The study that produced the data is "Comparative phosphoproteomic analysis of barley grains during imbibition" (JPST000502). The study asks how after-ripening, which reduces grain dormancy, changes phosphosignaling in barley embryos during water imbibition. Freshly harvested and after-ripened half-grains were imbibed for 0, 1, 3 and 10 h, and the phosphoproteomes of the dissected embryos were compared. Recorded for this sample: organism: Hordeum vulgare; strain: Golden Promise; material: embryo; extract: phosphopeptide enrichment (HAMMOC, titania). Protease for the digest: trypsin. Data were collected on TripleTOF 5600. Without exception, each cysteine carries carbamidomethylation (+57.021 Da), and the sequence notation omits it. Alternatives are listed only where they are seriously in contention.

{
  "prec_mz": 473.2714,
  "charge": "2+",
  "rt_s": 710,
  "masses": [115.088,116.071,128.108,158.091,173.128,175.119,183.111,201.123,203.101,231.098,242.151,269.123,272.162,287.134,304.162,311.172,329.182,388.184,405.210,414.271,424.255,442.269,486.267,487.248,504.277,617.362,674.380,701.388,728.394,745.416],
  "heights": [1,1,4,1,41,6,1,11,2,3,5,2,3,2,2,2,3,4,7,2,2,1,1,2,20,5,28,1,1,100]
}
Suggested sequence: SIAGIVTER (0.99)
Elemental formula: C40H72N12O14; Theoretical neutral mass: 944.5291 Da; Intensity explained: 96%; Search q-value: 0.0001; Neutral mass: 944.528 Da
Annotated peaks:
y7 745.416
a2 173.128
y6 674.380
y4 504.277
b2 201.123
y3 405.210
y1 175.119
int(IAG) 242.151
y5 617.362
y3-17 388.184
b4 329.182
b3 272.162
int(TE) 231.098
y2-17 287.134
a5 414.271
y2 304.162
b4-18 311.172
b5-18 424.255
y4-17 487.248
int(TE-28) 203.101
y4-18 486.267
y1-17 158.091
b5 442.269
b2-18 183.111
y7-17 728.394